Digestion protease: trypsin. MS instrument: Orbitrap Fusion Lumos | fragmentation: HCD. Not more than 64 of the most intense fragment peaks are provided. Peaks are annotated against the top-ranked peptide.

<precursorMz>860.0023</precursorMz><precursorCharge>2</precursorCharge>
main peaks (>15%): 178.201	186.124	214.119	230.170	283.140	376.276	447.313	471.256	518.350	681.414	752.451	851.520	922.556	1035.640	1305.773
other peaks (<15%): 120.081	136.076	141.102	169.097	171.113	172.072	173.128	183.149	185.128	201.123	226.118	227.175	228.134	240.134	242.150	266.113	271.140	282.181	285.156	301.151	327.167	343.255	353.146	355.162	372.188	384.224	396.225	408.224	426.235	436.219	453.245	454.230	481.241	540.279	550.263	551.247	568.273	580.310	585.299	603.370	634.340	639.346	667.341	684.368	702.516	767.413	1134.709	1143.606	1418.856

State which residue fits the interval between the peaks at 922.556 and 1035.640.
A gap of 113.084 fits leucine or isoleucine (L/I), residue mass 113.084.

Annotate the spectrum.
m/z 136.076: imm Y
m/z 171.113: LG internal
m/z 172.072: GN internal
m/z 173.128: SL-CO internal
m/z 185.128: LA internal
m/z 186.124: a2
m/z 201.123: SL internal
m/z 214.119: b2
m/z 230.170: tag ion
m/z 242.150: AVA internal
m/z 271.140: GNV internal
m/z 283.140: b3-H2O
m/z 285.156: LGN internal
m/z 301.151: b3
m/z 372.188: SLGN internal
m/z 376.276: y1
m/z 384.224: LGNV internal
m/z 396.225: b4-H2O
m/z 447.313: y2
m/z 453.245: b5-H2O
m/z 454.230: b5-NH3
m/z 471.256: b5
m/z 518.350: y3
m/z 568.273: b6-NH3
m/z 585.299: b6
m/z 667.341: b7-NH3
m/z 681.414: y4
m/z 684.368: b7
m/z 752.451: y5
m/z 851.520: y6
m/z 922.556: y7
m/z 1035.640: y8
m/z 1134.709: y9
m/z 1305.773: y11
m/z 1418.856: y12

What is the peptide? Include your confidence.
1. NVSLGNVLAVAYAAK(tmt) 0.99